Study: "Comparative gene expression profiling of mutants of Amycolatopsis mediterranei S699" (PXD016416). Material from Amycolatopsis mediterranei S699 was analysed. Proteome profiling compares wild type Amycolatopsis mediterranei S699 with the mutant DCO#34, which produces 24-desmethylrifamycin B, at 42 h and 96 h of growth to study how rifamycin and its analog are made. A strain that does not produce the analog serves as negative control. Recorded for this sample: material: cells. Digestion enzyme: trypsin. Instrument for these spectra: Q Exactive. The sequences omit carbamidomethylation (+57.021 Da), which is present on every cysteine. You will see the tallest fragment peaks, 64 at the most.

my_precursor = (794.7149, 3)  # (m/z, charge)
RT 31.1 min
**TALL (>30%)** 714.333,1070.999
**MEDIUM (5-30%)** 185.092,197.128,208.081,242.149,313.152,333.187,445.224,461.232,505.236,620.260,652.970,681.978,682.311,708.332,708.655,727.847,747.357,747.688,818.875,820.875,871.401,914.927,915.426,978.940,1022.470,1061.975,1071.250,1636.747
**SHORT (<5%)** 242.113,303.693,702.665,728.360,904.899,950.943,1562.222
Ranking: {"AAVPSGASTGEHEAVELRDGDTGR": "90%"}
Modifications: none
Elemental formula: C96H156N32O39
Calculated mass: 2381.1207 Da
Mass error: +0.9 ppm
Protein match: Enolase (eno, A0A9R0UDF2)
Location: 35-58
Fragment annotation: 185.092 internal PS | 197.128 internal VP | 242.113 internal PSG | 242.149 b3 | 313.152 internal PSGA | 333.187 y3 | 445.224 y8++ | 505.236 y5 | 620.260 y6 | 714.333 y21+++ | 727.847 y13++ | 747.357 b16++ | 820.875 y15++ | 871.401 y16++ | 914.927 y17++ | 915.426 y17++ isotope | 978.940 y19++ | 1022.470 y20++ | 1061.975 y21-H2O++ | 1070.999 y21++